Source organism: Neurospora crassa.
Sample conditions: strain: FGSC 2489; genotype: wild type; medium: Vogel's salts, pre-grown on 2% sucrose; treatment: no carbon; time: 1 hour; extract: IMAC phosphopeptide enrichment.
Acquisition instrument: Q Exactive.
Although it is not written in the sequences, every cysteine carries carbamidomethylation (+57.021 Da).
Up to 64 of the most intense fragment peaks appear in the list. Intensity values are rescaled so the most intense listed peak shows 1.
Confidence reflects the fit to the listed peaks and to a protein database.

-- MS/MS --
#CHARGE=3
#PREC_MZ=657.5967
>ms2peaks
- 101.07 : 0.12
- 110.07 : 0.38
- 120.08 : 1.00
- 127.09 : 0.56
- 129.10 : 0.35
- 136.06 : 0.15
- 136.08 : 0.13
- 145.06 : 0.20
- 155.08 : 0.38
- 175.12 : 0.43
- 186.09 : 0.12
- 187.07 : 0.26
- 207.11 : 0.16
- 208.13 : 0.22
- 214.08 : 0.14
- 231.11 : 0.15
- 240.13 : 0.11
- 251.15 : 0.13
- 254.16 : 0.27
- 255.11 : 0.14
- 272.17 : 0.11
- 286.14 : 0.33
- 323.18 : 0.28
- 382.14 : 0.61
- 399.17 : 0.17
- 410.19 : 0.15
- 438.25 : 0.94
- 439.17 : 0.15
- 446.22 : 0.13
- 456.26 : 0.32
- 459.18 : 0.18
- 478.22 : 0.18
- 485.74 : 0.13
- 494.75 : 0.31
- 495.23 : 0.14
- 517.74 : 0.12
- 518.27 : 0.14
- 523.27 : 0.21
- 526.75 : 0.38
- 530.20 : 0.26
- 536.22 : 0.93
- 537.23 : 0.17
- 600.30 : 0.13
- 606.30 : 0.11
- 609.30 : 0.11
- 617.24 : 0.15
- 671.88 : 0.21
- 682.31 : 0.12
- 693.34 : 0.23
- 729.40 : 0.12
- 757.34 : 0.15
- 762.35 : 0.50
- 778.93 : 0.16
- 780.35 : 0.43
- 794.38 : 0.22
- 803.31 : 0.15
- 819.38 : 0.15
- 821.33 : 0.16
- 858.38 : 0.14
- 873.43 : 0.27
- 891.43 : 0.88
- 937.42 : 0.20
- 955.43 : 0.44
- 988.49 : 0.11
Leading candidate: SGS[Phospho]QGMSFGPPTSM[Oxidation]FNSR (0.65); S[Phospho]GSQGMSFGPPTSM[Oxidation]FNSR (0.25); SGSQGMS[Phospho]FGPPTSM[Oxidation]FNSR (0.10)
Precursor neutral mass: 1969.768 Da
Explained peaks (top candidate): 101.07 imm(Q), 120.08 imm(F), 145.06 b2, 175.12 y1, 214.08 b3-98, 286.14 internal PTS, 399.17 b5-98, 446.22 y8-64^2, 478.22 y8^2, 494.75 y9-64^2, 517.74 y9-18^2, 523.27 y4, 526.75 y9^2, 530.20 b6-98, 606.30 y5-64, 617.24 b7-98, 693.34 y6-64, 757.34 y6, 794.38 y7-64, 821.33 b9-98, 858.38 y7, 891.43 y8-64, 937.42 y8-18, 955.43 y8, 988.49 y9-64